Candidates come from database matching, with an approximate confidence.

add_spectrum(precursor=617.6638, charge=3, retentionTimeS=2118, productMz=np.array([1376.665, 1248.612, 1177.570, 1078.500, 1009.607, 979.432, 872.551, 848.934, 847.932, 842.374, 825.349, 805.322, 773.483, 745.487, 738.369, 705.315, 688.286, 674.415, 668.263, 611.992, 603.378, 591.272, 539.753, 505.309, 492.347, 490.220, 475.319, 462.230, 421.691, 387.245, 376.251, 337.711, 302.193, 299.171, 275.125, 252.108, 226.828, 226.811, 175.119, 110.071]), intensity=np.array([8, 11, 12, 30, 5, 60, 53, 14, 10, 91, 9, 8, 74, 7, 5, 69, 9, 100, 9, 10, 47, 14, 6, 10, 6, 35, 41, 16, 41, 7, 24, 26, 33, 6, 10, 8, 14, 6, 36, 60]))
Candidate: [+304.2071]-AVQAVVHHNETADR
Chance of being right: 99%
Modified residues: a TMTpro tag on the N-terminus | Chemical formula: C72[13C]7H128N24[15N]2O25 | Precursor error: -1.3 ppm | Backbone bonds with an ion: 11 of 13 | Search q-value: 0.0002 | Measured neutral mass: 1849.970 Da
Peak identities:
110.071	Imm-H
175.119	y1+
252.108	HN internal
275.125	HH internal
299.171	VQA internal
376.251	b1+
421.691	y7++
462.230	y4+
475.319	b2+
490.220	y8++
505.309	b7++
539.753	y9++
591.272	y5+
603.378	b3+
611.992	p-NH3+++
674.415	b4+
688.286	y6-NH3+
705.315	y6+
738.369	y13++
745.487	a5+
773.483	b5+
825.349	y7-NH3+
842.374	y7+
872.551	b6+
979.432	y8+
1009.607	b7+
1078.500	y9+
1177.570	y10+
1248.612	y11+
1376.665	y12+

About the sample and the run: Proteins were cut into peptides with trypsin. Acquired on Orbitrap Fusion Lumos.